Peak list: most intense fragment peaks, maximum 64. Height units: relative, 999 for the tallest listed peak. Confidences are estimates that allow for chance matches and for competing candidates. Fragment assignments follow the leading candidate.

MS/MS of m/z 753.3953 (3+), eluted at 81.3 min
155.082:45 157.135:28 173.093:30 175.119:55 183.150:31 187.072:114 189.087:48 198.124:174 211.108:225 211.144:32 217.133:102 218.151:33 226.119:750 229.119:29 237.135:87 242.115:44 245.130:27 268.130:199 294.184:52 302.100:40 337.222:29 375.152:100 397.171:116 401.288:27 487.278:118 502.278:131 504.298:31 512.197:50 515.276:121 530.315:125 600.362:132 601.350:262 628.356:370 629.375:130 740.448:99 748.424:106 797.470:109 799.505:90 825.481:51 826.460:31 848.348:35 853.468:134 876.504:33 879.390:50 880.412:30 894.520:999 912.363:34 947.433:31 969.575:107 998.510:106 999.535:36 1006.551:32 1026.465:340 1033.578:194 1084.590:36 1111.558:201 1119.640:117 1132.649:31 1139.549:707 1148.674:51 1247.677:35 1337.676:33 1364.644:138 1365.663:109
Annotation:
294.184 → y2
530.315 → y4
740.448 → y6
797.470 → y7
894.520 → y8
1119.640 → y10
825.481 → y15++
211.108 → b2
268.130 → b3
397.171 → b4
512.197 → b5
879.390 → b9
1026.465 → b10
1139.549 → b11
1364.644 → b13
1111.558 → a11
155.082 → internal PG
183.150 → internal LP-CO
187.072 → internal GE
198.124 → internal PQ-CO
211.144 → internal LP
226.119 → internal PQ
237.135 → internal HV
302.100 → internal GED
502.278 → internal PGPIH
515.276 → internal PGRGF
601.350 → internal PGPIHV
628.356 → internal PGRGFL
Likeliest peptide: IN[Ammonia-loss]GEDPGRGFLPQPGPIHVFK
Posterior probability: 75%
Not ruled out: anything else (25%)

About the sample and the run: The specimen is from Microbacterium sp. Experimental condition: strain: HG3. Protein cleavage by trypsin. Data acquired on Q Exactive HF.